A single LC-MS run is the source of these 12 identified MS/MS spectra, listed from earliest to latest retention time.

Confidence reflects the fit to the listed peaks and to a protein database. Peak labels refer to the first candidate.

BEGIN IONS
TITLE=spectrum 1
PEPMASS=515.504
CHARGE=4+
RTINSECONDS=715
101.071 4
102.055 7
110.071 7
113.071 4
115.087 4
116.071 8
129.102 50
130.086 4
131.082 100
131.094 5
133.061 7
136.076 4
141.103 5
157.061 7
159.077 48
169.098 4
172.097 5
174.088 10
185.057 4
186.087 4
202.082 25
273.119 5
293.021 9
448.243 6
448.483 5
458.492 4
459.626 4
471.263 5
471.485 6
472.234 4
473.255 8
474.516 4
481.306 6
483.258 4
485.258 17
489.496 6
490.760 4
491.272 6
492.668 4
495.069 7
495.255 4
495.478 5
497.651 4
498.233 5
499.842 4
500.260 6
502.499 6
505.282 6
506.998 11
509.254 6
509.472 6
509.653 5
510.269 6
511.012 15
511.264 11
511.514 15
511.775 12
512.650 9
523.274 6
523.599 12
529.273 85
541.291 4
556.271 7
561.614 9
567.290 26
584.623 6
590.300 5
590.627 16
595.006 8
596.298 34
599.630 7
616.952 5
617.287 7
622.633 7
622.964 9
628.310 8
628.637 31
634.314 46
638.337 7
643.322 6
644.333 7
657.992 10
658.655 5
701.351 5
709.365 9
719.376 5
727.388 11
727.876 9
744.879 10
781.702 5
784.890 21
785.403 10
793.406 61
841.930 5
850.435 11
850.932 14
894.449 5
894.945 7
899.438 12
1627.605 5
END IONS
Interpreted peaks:
  133.061 y1+ +N
  131.082 y2++ +K
  709.365 y12++
  744.879 y13++ +A
  793.406 y14++ +P
  529.273 y14+++
  850.435 y15++ +N
  567.290 y15+++
  596.298 y16+++ +S
  634.314 y17+++ +N
  657.992 y18+++ +A
  159.077 b2+ +SA
  273.119 b3+ +N
  784.890 y14-NH3++
  141.103 int PA-CO
  169.098 int PA
  174.088 int NS-CO
  186.087 int AN
  202.082 int NS
  102.055 imm(E)
  850.932 y15++ M+1
Proposed peptides: {"SANSNPAMAPRERKAGC(+57.02)KN": "99%"}
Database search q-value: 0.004
Precursor neutral mass: 2057.987 Da
Residues the ladder does not order: M8-C17

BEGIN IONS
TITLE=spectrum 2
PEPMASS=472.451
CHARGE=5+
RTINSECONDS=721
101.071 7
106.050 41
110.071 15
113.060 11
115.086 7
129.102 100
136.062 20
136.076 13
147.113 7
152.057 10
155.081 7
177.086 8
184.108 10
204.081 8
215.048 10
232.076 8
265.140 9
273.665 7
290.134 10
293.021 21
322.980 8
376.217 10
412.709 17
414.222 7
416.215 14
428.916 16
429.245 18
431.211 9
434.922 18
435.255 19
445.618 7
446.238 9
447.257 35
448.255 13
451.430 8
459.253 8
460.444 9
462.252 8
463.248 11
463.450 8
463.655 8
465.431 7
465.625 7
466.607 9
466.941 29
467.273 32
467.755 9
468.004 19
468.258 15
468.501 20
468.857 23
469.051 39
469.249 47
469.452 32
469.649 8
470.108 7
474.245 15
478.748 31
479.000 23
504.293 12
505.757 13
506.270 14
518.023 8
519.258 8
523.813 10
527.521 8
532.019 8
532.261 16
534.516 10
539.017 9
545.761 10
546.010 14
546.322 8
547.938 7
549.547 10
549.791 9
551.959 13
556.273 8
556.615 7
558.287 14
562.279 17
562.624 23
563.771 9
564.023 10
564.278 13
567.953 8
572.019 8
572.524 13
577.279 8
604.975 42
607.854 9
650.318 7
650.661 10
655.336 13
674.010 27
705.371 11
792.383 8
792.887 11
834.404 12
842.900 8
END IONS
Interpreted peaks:
  147.113 y1+ +K
  376.217 y3+ +TQ
  447.257 y4+ +A
  546.322 y5+ +V
  273.665 y5++
  468.258 y13+++
  506.270 y14+++ +N
  551.959 y15+++ +H
  577.279 b4+
  705.371 b5+ +K
  478.748 b7++ +HN
  792.383 b13++
  842.900 b14++ +T
  562.279 b14+++
  604.975 b15+++ +K
  129.102 y1-H2O+
  429.245 y4-H2O+
  431.211 b3-NH3+
  412.709 b6-H2O++
  834.404 b14-NH3++
  468.857 prec-H2O^5
  469.051 prec-NH3^5
  101.071 imm(Q)
  110.071 imm(H)
  136.076 imm(Y)
  469.249 prec-NH3^5 M+1
  469.452 prec-NH3^5 M+2
  469.649 prec-NH3^5 M+3
  792.887 b13++ M+1
Proposed peptides: {"YQREKHNGGREEVTKVATQK": "99%"}
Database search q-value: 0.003
Precursor neutral mass: 2357.219 Da
Residues the ladder does not order: Y1-E4, G8-V13, T18-Q19

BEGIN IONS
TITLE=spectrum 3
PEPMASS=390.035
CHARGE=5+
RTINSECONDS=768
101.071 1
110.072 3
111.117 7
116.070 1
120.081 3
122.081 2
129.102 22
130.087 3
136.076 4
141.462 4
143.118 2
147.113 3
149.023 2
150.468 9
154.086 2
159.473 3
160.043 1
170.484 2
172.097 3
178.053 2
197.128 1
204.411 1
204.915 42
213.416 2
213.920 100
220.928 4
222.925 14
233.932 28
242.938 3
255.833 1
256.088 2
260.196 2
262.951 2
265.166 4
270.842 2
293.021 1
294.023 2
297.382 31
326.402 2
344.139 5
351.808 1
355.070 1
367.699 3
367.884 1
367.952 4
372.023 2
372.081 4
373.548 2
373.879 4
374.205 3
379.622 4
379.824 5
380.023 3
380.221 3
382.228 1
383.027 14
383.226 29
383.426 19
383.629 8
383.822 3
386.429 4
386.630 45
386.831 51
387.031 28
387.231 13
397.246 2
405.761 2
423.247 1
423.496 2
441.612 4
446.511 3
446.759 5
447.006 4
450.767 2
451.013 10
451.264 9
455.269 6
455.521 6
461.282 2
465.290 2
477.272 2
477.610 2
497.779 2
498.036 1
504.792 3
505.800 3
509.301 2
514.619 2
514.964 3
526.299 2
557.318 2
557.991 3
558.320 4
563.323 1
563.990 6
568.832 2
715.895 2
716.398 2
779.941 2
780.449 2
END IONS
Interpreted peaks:
  147.113 y1+ +K
  260.196 y2+ +I
  461.282 y7++
  504.792 y8++ +S
  568.832 y9++ +Q
  477.272 y11+++ +RH
  514.964 y12+++ +I
  563.990 y13+++ +F
  129.102 b2++ +KK
  405.761 b6++
  270.842 b6+++
  779.941 b12++
  130.087 y1-NH3+
  397.246 b6-NH3++
  386.429 prec-H2O^5
  386.630 prec-NH3^5
  101.071 imm(Q)
  110.072 imm(H)
  120.081 imm(F)
  136.076 imm(Y)
  386.831 prec-NH3^5 M+1
  387.031 prec-NH3^5 M+2
  387.231 prec-NH3^5 M+3
  477.610 y11+++ M+1
  780.449 b12++ M+1
Proposed peptides: {"KKFIRHQSDRYVKIK": "99%"}
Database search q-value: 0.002
Precursor neutral mass: 1945.139 Da
Residues the ladder does not order: R5-H6, D9-V12

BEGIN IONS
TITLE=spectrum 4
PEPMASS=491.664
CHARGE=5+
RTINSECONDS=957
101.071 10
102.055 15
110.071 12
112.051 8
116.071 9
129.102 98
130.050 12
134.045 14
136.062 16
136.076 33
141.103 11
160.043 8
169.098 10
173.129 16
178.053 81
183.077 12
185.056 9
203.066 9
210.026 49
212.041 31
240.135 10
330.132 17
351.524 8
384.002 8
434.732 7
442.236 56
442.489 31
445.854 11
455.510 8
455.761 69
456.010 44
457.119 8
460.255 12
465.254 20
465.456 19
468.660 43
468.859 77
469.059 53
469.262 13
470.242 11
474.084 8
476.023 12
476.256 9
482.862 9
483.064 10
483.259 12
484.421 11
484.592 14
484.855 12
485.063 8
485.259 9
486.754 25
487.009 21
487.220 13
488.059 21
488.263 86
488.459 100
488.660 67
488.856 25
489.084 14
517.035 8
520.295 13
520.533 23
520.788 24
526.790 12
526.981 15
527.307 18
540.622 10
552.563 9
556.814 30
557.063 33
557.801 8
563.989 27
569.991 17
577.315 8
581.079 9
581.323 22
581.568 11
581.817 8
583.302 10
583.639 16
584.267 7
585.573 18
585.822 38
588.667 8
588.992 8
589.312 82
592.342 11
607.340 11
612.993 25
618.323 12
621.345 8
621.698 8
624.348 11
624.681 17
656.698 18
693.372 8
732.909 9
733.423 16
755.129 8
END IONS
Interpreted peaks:
  134.045 y1+ +D
  470.242 y7++
  526.790 y8++ +L
  351.524 y8+++
  526.981 y13+++
  569.991 y14+++ +E
  624.348 y15+++ +Y
  656.698 y16+++ +P
  468.660 y19^5 +DKQ
  487.220 b4+
  584.267 b5+ +P
  581.817 y9-H2O++
  203.066 a2+
  488.059 prec-H2O^5
  488.263 prec-NH3^5
  101.071 imm(Q)
  102.055 imm(E)
  136.076 imm(Y)
  468.859 y19^5 M+1
  469.059 y19^5 M+2
  469.262 y19^5 M+3
  488.459 prec-NH3^5 M+1
  488.660 prec-NH3^5 M+2
  488.856 prec-NH3^5 M+3
  624.681 y15+++ M+1
Proposed peptides: {"DDKQPYEKKAAKLKEKYEKD": "90%"}
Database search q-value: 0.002
Precursor neutral mass: 2453.284 Da
Residues the ladder does not order: D2-Q4, K8-K12, K14-K19

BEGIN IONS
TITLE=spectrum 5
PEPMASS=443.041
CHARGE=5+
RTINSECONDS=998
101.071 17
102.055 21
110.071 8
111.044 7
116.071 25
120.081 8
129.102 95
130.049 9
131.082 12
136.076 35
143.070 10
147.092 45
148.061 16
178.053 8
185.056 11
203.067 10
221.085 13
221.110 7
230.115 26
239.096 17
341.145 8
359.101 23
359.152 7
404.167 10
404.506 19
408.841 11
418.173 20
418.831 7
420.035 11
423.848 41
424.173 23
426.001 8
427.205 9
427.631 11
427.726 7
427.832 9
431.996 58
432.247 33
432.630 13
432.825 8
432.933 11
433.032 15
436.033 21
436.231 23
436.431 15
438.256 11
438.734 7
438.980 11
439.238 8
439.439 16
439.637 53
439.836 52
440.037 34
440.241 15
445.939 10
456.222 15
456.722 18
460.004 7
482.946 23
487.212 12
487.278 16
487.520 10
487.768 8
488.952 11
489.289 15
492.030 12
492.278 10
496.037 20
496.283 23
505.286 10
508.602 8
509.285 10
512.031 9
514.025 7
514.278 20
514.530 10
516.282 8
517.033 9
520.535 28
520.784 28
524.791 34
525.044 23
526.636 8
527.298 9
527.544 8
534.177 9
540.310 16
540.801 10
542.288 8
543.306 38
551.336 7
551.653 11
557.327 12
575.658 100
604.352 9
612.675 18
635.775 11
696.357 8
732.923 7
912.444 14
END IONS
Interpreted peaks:
  148.061 y1+ +E
  696.357 y5+
  540.310 y9++
  604.352 y10++ +K
  445.939 y11+++ +K
  732.923 y12++ +E
  488.952 y12+++
  543.306 y13+++ +Y
  575.658 y14+++ +P
  420.035 y17^5 +DKQ
  359.152 b3+ +DDK
  487.212 b4+ +Q
  130.049 y1-H2O+
  496.283 y8-NH3++
  341.145 b3-H2O+
  203.067 a2+
  439.439 prec-H2O^5
  439.637 prec-NH3^5
  101.071 imm(Q)
  102.055 imm(E)
  136.076 imm(Y)
  439.836 prec-NH3^5 M+1
  440.037 prec-NH3^5 M+2
  440.241 prec-NH3^5 M+3
  489.289 y12+++ M+1
Proposed peptides: {"DDKQPYEKKAAKLKEKYE": "99%"}
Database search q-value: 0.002
Precursor neutral mass: 2210.169 Da
Residues the ladder does not order: D2-K3, A10-L13, K14-Y17

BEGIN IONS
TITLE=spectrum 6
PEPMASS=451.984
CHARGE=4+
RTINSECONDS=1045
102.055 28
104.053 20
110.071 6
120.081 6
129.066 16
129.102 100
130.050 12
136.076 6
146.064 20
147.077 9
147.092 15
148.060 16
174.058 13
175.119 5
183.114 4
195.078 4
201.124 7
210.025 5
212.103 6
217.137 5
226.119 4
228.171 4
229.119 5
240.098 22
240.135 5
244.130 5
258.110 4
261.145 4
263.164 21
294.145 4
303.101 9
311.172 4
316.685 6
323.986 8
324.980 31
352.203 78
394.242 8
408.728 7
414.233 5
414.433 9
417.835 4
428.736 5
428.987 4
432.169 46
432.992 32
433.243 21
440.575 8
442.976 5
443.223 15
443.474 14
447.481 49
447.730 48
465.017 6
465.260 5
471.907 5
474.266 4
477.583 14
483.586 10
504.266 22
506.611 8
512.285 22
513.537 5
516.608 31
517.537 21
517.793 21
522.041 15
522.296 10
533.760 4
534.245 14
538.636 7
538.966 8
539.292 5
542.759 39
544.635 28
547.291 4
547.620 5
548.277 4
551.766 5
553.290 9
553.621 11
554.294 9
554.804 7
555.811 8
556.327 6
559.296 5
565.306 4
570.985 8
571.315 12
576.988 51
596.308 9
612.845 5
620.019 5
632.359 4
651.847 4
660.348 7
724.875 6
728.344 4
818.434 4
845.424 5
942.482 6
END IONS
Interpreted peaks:
  148.060 y1+ +E
  261.145 y2+ +L
  504.266 y4+ +DK
  632.359 y5+ +K
  316.685 y5++
  352.203 y6++ +A
  818.434 y7+ +D
  539.292 y9++ +MK
  596.308 y10++ +N
  660.348 y11++ +K
  440.575 y11+++
  724.875 y12++ +E
  483.586 y12+++
  516.608 y13+++ +V
  559.296 y14+++ +Q
  258.110 b2+ +EQ
  551.766 b9++
  553.290 b14+++
  130.050 y1-H2O+
  651.847 y11-NH3++
  240.098 b2-H2O+
  542.759 b9-H2O++
  102.055 a1+
  447.481 prec-H2O++++
  447.730 prec-NH3++++
  104.053 imm(M)
  553.621 b14+++ M+1
Proposed peptides: {"EQVEKNMKDAKDKLE": "99%"}
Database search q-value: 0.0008
Precursor neutral mass: 1803.907 Da
Residues the ladder does not order: M7-K8, D12-K13

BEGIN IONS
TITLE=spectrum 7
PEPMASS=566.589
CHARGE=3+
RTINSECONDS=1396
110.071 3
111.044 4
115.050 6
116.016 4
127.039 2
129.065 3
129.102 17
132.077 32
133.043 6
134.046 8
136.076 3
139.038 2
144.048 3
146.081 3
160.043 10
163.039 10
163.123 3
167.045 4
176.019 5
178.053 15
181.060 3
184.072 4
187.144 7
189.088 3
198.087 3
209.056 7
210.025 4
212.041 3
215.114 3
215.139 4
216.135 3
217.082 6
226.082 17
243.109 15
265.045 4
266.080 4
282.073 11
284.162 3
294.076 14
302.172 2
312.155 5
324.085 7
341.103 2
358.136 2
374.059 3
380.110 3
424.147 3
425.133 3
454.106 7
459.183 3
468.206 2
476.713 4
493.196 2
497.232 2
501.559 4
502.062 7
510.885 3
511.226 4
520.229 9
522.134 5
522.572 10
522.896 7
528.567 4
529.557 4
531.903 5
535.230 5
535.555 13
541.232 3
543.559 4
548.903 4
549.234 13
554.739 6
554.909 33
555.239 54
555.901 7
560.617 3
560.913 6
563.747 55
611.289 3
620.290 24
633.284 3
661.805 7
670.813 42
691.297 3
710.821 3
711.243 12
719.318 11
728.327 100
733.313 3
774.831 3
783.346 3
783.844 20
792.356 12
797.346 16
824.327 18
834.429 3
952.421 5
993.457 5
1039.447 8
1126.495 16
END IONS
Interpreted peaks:
  134.046 y1+ +D
  294.076 y2+ +C(+57.02)
  454.106 y3+ +C(+57.02)
  711.243 y5+ +KE
  824.327 y6+ +L
  952.421 y7+ +K
  476.713 y7++
  1039.447 y8+ +S
  520.229 y8++
  1126.495 y9+ +S
  563.747 y9++
  620.290 y10++ +I
  670.813 y11++ +T
  728.327 y12++ +D
  792.356 y13++ +Q
  243.109 b2+ +NQ
  358.136 b3+ +D
  459.183 b4+ +T
  468.206 y7-NH3++
  511.226 y8-H2O++
  554.739 y9-H2O++
  611.289 y10-H2O++
  661.805 y11-H2O++
  719.318 y12-H2O++
  783.346 y13-H2O++
  783.844 y13-NH3++
  226.082 b2-NH3+
  555.239 b5-NH3+
  215.114 a2+
  560.913 prec-NH3+++
  187.144 int TI-CO
  189.088 int DT-CO
  215.139 int TI
  216.135 int SK
  217.082 int DT
  284.162 int TIS-H2O
  302.172 int TIS
  133.043 imm(C(cam))
Proposed peptides: {"NQDTISSKLKEC(+57.02)C(+57.02)D": "99%"}
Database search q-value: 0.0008
Precursor neutral mass: 1696.745 Da
Residues the ladder does not order: K10-E11

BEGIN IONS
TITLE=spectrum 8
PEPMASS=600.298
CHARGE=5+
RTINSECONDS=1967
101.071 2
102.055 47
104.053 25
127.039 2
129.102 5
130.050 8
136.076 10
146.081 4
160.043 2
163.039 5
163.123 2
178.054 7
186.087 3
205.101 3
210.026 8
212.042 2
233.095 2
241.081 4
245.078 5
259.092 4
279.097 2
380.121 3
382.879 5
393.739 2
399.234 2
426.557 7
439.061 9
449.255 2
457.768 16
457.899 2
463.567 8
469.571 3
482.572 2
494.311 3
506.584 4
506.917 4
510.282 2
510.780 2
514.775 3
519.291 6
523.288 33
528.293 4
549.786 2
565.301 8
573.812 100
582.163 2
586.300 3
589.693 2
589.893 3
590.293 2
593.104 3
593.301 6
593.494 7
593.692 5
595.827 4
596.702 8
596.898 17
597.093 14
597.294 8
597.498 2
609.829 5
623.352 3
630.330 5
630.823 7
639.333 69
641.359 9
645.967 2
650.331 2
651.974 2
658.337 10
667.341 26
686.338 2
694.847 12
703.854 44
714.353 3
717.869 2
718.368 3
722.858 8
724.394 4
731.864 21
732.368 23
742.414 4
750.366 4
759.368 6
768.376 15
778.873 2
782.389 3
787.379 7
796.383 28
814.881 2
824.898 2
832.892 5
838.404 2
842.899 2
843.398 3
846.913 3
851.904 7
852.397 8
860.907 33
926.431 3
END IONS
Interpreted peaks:
  393.739 y6++
  457.768 y7++ +Q
  523.288 y8++ +M
  573.812 y9++ +T
  382.879 y9+++
  639.333 y10++ +M
  426.557 y10+++
  703.854 y11++ +E
  469.571 y11+++
  768.376 y12++ +E
  832.892 y13++ +E
  399.234 b3+ +ELR
  641.359 b5+ +IE
  742.414 b6+ +T
  528.293 b9++ +KGQ
  609.829 b10++ +Y
  667.341 b11++ +D
  731.864 b12++ +E
  796.383 b13++ +E
  860.907 b14++ +E
  926.431 b15++ +M
  130.050 y1-NH3+
  449.255 y7-NH3++
  514.775 y8-NH3++
  565.301 y9-NH3++
  630.330 y10-H2O++
  630.823 y10-NH3++
  694.847 y11-H2O++
  759.368 y12-H2O++
  494.311 b4-H2O+
  623.352 b5-H2O+
  724.394 b6-H2O+
  519.291 b9-H2O++
  658.337 b11-H2O++
  722.858 b12-H2O++
  787.379 b13-H2O++
  851.904 b14-H2O++
  852.397 b14-NH3++
  102.055 a1+
  596.898 prec-NH3^5
  186.087 int GQ
  205.101 int MT-CO
  233.095 int MT
  241.081 int EE-H2O
  245.078 int DE
  259.092 int EE
  279.097 int YD
  101.071 imm(Q)
  104.053 imm(M)
  136.076 imm(Y)
  597.093 prec-NH3^5 M+1
  597.294 prec-NH3^5 M+2
  597.498 prec-NH3^5 M+3
  732.368 b12++ M+1
Proposed peptides: {"ELRIETKGQYDEEEMTMQQAKRRQ": "99%"}
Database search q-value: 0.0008
Precursor neutral mass: 2996.454 Da
Residues the ladder does not order: E1-R3, I4-E5, K7-Q9, Q19-Q24

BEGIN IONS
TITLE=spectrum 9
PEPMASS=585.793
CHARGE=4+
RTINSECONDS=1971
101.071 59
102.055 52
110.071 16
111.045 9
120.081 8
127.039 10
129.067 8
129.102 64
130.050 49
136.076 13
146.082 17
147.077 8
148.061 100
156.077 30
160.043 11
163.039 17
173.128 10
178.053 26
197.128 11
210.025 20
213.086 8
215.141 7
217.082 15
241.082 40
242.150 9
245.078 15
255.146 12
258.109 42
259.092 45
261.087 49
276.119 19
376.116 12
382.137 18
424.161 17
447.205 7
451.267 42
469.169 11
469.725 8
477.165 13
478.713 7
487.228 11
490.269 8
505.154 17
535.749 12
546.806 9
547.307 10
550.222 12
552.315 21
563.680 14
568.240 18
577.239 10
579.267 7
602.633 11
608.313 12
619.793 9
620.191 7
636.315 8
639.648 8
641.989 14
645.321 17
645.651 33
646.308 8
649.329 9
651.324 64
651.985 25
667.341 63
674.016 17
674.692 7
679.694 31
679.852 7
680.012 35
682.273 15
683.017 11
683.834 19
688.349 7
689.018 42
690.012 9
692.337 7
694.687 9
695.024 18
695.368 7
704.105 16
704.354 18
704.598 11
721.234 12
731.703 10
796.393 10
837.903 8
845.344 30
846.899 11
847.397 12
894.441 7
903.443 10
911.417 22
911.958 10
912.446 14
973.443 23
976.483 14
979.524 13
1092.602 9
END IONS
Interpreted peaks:
  148.061 y1+ +E
  276.119 y2+ +Q
  646.308 y5+ +QEI
  245.078 b2+ +DE
  382.137 b3+ +H
  469.169 b4+ +S
  568.240 b5+ +V
  682.273 b6+ +N
  845.344 b7+ +Y
  973.443 b8+ +K
  487.228 b8++
  535.749 b9++ +P
  619.793 b11++ +PA
  683.834 b12++ +Q
  911.958 b16++
  608.313 b16+++
  976.483 b17++ +E
  651.324 b17+++
  689.018 b18+++ +I
  731.703 b19+++ +Q
  130.050 y1-H2O+
  258.109 y2-H2O+
  259.092 y2-NH3+
  550.222 b5-H2O+
  478.713 b8-NH3++
  903.443 b16-NH3++
  217.082 a2+
  101.071 imm(Q)
  102.055 imm(E)
  110.071 imm(H)
  136.076 imm(Y)
Proposed peptides: {"DEHSVNYKPPAQKSIQEIQE": "99%"}
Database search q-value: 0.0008
Precursor neutral mass: 2339.143 Da
Residues the ladder does not order: D1-E2, P10-A11, K13-I15

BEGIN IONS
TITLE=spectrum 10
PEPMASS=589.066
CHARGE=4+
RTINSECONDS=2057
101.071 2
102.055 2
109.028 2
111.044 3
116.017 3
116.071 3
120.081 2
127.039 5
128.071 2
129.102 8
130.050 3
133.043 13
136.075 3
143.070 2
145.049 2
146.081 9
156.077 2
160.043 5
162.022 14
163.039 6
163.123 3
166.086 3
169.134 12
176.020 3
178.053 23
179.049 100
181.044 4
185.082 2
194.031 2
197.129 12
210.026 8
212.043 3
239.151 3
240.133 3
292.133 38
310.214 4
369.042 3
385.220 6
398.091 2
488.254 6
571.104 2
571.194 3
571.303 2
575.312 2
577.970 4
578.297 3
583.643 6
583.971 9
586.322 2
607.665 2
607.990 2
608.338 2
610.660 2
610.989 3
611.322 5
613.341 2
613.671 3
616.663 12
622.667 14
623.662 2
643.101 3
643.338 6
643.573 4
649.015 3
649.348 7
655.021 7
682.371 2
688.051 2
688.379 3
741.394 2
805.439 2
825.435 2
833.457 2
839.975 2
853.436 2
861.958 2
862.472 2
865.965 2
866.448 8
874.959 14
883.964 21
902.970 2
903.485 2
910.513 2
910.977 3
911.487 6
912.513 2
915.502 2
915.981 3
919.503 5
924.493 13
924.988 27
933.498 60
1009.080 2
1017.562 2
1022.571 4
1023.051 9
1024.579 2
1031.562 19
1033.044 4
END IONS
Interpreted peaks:
  179.049 y1+ +C(+57.02)
  292.133 y2+ +L
  488.254 y4+ +PV
  688.379 y6+ +TV
  385.220 b3+ +QKQ
  611.322 b5+ +PE
  924.493 b8+ +KNA
  883.964 b17++
  933.498 b18++ +V
  622.667 b18+++
  655.021 b19+++ +P
  1031.562 b20++ +V
  688.051 b20+++
  741.394 y7-H2O+
  239.151 b2-H2O+
  240.133 b2-NH3+
  120.081 b2-H2O++
  874.959 b17-H2O++
  924.988 b18-NH3++
  1023.051 b20-NH3++
  101.071 a1+
  169.134 int VP-CO
  197.129 int VP
  310.214 int PVL
  102.055 imm(E)
  133.043 imm(C(cam))
Proposed peptides: {"QKQPEKNAGPTARTSATVPVLC(+57.02)": "90%"}
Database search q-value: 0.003
Precursor neutral mass: 2352.235 Da
Residues the ladder does not order: Q1-Q3, P4-E5, K6-A8, G9-A16

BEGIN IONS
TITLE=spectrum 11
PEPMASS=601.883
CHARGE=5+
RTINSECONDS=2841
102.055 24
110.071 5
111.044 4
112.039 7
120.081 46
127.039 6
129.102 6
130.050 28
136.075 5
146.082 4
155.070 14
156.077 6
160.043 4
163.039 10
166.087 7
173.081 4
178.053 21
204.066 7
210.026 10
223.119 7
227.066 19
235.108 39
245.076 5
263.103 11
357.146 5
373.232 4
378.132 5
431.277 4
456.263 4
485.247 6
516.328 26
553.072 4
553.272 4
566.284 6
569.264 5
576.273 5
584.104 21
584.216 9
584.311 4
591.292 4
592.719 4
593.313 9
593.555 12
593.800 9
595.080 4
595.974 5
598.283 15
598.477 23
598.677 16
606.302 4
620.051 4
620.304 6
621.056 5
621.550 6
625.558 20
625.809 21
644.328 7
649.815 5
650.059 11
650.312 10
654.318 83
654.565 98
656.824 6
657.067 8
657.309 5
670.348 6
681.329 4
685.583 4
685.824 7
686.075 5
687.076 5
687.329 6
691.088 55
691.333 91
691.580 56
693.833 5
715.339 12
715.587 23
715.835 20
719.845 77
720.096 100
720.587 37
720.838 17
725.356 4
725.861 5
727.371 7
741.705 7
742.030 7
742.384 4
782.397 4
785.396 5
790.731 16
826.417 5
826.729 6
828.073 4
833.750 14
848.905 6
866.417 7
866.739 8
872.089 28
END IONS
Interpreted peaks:
  156.077 y1+ +H
  606.302 y9++
  670.348 y10++ +K
  727.371 y11++ +N
  485.247 y11+++
  848.905 y13++ +NE
  566.284 y13+++
  741.705 y17+++
  790.731 y18+++ +F
  833.750 y19+++ +E
  872.089 y20+++ +D
  553.072 y21^5 +F
  130.050 b1+ +(+42.01)-S
  245.076 b2+ +D
  227.066 b2-H2O+
  102.055 a1+
  598.283 prec-H2O^5
  598.477 prec-NH3^5
  110.071 imm(H)
  120.081 imm(F)
  553.272 y21^5 M+1
  598.677 prec-NH3^5 M+1
Proposed peptides: {"(+42.01)-SDFDEFERQLNENKQERDKENRH": "99%"}
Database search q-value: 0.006
Precursor neutral mass: 3004.379 Da
Residues the ladder does not order: E7-L10, N11-E12, Q15-R22

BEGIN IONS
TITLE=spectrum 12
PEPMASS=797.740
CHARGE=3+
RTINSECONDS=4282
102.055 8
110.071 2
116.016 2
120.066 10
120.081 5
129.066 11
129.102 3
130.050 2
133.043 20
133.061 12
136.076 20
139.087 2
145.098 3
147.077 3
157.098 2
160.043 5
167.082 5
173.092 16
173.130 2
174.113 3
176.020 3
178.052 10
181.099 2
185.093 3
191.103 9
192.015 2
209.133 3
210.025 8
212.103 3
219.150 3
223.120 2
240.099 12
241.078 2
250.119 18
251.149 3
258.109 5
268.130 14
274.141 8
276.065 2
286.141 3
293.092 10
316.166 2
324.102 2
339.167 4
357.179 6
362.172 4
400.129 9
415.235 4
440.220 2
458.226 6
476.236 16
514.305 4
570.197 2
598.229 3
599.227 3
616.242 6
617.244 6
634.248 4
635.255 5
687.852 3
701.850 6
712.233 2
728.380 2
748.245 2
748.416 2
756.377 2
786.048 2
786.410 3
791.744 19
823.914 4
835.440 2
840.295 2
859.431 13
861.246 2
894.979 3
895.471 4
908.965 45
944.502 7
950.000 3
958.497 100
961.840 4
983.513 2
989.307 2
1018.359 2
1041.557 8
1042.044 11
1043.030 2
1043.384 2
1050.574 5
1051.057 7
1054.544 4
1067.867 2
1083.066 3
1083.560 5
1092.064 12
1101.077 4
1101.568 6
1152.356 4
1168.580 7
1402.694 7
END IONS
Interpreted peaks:
  120.066 y1+ +T
  191.103 y2+ +A
  476.236 y5+ +PST
  362.172 b3+ +FVD
  756.377 b7+
  983.513 b9+ +NL
  1054.544 b10+ +A
  1168.580 b11+ +N
  1402.694 b13+ +PH
  701.850 b13++
  823.914 b15++ +PF
  859.431 b16++ +A
  908.965 b17++ +V
  958.497 b18++ +V
  1101.077 b21++ +PST
  102.055 y1-H2O+
  173.092 y2-H2O+
  274.141 y3-H2O+
  458.226 y5-H2O+
  950.000 b18-NH3++
  1042.044 b20-NH3++
  1092.064 b21-H2O++
  219.150 a2+
  728.380 a7+
  791.744 prec-H2O+++
  157.098 int PS-CO
  167.082 int PS-H2O
  185.093 int PS
  212.103 int NP
  268.130 int PST-H2O
  286.141 int PST
  316.166 int PFA
  357.179 int PSTA
  415.235 int PFAV
  514.305 int PFAVV
  110.071 imm(H)
  120.081 imm(F)
Proposed peptides: {"FVDLSGHNLANPHPFAVVPSTAT": "99%"}
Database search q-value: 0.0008
Precursor neutral mass: 2390.198 Da
Residues the ladder does not order: F1-D3, L4-H7, N8-L9, P12-H13, P14-F15, P19-T21

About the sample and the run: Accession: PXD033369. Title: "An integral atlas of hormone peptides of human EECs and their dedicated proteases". Species of origin: Homo sapiens. Human ileum-derived organoids with doxycycline-inducible NEUROG3 were differentiated into enteroendocrine cells to study prohormone processing. CRISPR-Cas9 knockouts of hormone-processing proteases (PCSK1, PCSK2, PCSK1/PCSK2, CPE, CPB1 and others) were compared with parental and wild-type sibling clones by peptidomics of intracellular lysates and stimulated secretomes, in technical triplicates. Lysates: urea lysis, methanol/chloroform peptide extraction; supernatants acidified. Reduction/alkylation, Oasis HLB SPE. Nano-LC C18 (Poroshell 50 cm), 95 min gradient, Orbitrap Exploris 480 DDA, stepped HCD. Sample details: genotype: CPE knockout. No protease was added before measurement. Spectrometer: Orbitrap Exploris 480.